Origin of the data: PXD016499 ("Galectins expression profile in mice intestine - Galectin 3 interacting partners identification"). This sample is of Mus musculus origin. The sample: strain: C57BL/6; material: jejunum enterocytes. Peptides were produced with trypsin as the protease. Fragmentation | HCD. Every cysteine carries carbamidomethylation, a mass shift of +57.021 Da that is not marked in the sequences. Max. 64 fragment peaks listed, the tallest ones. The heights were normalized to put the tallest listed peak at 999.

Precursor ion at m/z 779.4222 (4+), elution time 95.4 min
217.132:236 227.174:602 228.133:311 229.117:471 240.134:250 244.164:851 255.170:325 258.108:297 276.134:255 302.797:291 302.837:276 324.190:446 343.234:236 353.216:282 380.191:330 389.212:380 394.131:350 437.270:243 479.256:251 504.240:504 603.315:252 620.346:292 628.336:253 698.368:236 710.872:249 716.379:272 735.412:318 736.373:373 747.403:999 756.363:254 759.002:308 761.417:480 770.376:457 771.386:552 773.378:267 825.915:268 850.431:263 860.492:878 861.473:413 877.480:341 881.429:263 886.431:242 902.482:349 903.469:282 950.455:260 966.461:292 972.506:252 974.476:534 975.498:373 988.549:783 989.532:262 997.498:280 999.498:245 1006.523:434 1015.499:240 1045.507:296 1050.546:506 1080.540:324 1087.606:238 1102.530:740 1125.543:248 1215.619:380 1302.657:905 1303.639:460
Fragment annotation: y2 +PK = 244.164; y3 +V = 343.234; y6 +FQE = 747.403; y7 +L = 860.492; y8 +Q = 988.549; y9 +V = 1087.606; b2 +LD = 229.117; y4-NH3^2 = 228.133; y11-NH3^2 = 628.336; b9-H2O = 886.431; b10-H2O = 999.498; internal-PPAN = 380.191
Best candidate: LDPTFASATLLFQKDPPANVQLFQEVPK - 90%
Modifications: none
Chemical formula: C145H224N34O42
Monoisotopic mass: 3113.6437 Da
Intensity explained: 24%
Bond coverage: 7 of 27
Measured neutral mass: 3113.660 Da